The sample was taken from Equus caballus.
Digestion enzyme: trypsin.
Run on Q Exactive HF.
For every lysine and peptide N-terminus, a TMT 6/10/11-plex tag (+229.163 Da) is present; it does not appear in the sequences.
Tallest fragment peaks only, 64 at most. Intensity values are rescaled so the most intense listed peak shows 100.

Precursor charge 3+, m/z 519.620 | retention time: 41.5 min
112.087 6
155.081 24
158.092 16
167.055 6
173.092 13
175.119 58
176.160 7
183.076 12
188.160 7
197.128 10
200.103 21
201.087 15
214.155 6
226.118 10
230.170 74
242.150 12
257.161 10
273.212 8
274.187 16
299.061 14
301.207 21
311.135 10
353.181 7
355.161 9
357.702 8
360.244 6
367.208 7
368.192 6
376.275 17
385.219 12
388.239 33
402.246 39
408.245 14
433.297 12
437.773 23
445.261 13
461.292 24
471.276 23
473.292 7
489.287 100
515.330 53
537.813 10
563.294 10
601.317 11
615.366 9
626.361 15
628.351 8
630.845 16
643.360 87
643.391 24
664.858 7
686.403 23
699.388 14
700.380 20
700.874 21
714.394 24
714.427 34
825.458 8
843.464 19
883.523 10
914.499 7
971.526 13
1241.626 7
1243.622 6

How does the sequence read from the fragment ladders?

The 3+ precursor at m/z 519.620 corresponds to a neutral mass of 1555.838 Da.

y ladder, read from the C-terminal end, beginning with water plus a proton (19.018):
y1 175.119: +156.101 = R
y2 274.187: +99.068 = V
y3 402.246: +128.059 = Q
y4 515.330: +113.084 = L/I
y5 643.391: +128.061 = Q
y6 714.427: +71.036 = A
y 971.526: +257.099 = possibly A + W, or E + Q
Difference between MH+ and the last y ion: 585.32 = an unassigned stretch

Start at 1.007 (a proton) and follow the b series from the N-terminus:
b1 301.207: +300.200 = A with the terminal +229.16
b2 388.239: +87.032 = S
b3 489.287: +101.048 = T
b5 643.360: +154.073 = possibly G + P
b6 714.394: +71.034 = A

Joining the ladders at b 489.287 and y 971.526: 97.04 = P
Joining the ladders at b 643.360 and y 971.526: 57.03 = G
Joining the ladders at b 714.394 and y 714.427: 129.03 = E

The matched peptide is ASTPGAEAQIQVR, calculated mass 1555.852 Da. The mass differences alone cannot distinguish L from I.

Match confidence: 0.99
Peak identities: immonium R-NH3 112.087 | int. PG 155.081 | y1-NH3 158.092 | int. AE-CO 173.092 | y1 175.119 | int. AE-H2O 183.076 | int. AQ 200.103 | int. AE 201.087 | int. QI-CO 214.155 | int. PGA 226.118 | tag ion 230.170 | int. QI 242.150 | y2-NH3 257.161 | a1 273.212 | y2 274.187 | b1 301.207 | int. PGAE 355.161 | a2 360.244 | y3-NH3 385.219 | b2 388.239 | y3 402.246 | a3 461.292 | b3-H2O 471.276 | b3 489.287 | y4 515.330 | a5 615.366 | y5-NH3 626.361 | b5 643.360 | y5 643.391 | a6 686.403 | b6 714.394 | y6 714.427 | y9 971.526